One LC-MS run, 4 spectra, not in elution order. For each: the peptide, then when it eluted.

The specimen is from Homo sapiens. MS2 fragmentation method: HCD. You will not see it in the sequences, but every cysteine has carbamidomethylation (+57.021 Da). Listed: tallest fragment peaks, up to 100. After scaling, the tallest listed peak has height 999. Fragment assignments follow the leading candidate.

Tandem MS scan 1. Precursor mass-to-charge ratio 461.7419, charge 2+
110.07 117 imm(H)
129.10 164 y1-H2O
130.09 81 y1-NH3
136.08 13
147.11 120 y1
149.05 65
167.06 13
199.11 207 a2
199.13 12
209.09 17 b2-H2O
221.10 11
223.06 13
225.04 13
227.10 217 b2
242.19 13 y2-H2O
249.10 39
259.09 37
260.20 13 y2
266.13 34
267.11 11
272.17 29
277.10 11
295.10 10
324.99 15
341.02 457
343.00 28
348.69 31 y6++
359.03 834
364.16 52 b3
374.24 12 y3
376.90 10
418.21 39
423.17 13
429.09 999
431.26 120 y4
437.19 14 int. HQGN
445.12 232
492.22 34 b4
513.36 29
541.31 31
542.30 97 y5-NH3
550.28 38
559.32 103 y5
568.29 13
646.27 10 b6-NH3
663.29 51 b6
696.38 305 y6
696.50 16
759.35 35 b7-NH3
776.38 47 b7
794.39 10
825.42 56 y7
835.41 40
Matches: {"PEHQGNLK": "99%"}
Retention time: 20.1 min

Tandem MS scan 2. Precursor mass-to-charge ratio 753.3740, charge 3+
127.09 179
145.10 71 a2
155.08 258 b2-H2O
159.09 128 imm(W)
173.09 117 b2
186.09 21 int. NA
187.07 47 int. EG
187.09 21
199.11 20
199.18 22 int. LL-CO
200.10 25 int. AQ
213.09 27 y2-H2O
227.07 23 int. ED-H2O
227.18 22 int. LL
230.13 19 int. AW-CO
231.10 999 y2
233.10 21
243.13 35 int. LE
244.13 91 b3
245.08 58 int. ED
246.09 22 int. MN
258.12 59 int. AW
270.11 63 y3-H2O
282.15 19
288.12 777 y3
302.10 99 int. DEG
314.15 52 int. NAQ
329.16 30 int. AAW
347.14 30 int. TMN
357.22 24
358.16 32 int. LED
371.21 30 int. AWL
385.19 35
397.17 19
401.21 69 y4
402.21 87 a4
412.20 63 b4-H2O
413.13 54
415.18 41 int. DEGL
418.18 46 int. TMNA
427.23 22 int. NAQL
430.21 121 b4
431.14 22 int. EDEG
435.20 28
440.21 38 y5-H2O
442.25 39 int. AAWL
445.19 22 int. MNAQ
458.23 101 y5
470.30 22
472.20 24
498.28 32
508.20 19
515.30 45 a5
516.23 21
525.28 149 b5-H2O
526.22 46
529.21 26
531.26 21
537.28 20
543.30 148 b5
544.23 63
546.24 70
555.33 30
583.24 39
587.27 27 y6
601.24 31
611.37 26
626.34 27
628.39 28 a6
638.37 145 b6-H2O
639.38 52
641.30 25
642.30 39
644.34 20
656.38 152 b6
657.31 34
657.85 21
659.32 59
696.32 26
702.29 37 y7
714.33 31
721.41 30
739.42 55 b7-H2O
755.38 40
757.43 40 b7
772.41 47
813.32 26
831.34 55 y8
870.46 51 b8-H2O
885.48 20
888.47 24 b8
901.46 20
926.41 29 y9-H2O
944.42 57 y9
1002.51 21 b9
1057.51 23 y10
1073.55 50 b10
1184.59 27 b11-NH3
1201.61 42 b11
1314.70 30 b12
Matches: {"TAAWLLTMNAQLLEDEGLGPD": "99%"}
Retention time: 60.7 min

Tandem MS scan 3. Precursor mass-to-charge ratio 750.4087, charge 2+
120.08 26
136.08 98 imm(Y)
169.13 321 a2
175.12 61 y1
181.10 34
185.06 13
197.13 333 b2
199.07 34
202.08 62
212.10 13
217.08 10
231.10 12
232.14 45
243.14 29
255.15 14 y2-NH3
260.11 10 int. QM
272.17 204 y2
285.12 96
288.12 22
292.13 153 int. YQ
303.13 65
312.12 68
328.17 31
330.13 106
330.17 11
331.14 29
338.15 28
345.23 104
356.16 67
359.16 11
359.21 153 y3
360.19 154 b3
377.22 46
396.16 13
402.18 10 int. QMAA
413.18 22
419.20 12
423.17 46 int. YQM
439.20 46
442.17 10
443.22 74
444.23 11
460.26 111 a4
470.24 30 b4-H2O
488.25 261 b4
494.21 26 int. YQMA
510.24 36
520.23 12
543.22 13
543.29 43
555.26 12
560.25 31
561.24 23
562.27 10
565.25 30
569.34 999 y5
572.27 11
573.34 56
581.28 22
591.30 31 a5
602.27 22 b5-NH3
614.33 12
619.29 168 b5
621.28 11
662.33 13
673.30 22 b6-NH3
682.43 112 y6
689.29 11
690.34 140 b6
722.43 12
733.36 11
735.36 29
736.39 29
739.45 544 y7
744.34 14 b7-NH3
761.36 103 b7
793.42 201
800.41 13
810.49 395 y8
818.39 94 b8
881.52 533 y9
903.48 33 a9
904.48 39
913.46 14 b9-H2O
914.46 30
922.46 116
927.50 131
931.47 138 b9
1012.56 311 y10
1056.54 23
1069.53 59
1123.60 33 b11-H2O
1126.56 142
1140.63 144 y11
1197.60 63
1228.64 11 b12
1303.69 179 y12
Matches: {"PVYQMAAGLPLSPR": "99%"}
Retention time: 44.6 min

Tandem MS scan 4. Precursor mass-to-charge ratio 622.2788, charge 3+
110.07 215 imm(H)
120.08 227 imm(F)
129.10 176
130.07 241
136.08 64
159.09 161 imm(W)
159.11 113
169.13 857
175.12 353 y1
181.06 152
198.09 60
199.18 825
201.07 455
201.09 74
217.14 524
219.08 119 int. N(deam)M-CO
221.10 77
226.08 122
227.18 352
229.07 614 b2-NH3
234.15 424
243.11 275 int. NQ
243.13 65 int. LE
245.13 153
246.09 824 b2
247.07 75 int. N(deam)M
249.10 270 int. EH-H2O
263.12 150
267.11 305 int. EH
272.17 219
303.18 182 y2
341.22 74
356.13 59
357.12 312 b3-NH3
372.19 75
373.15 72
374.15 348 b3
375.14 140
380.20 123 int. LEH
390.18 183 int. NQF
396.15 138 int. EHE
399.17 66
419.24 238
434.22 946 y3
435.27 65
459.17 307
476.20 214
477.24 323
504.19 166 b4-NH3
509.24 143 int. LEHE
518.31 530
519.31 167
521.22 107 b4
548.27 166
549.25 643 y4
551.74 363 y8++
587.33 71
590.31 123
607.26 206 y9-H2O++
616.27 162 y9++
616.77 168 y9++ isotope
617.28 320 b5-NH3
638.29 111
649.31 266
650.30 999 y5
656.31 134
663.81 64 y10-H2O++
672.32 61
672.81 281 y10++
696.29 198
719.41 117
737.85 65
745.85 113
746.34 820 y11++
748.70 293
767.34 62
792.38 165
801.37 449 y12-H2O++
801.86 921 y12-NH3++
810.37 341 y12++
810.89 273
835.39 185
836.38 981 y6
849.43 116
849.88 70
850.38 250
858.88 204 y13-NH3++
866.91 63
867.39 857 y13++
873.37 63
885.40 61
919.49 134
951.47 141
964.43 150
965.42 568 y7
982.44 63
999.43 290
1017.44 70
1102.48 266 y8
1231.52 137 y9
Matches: {"MNQFLEHEWTN(deam)MQR": "99%"}
Retention time: 43.6 min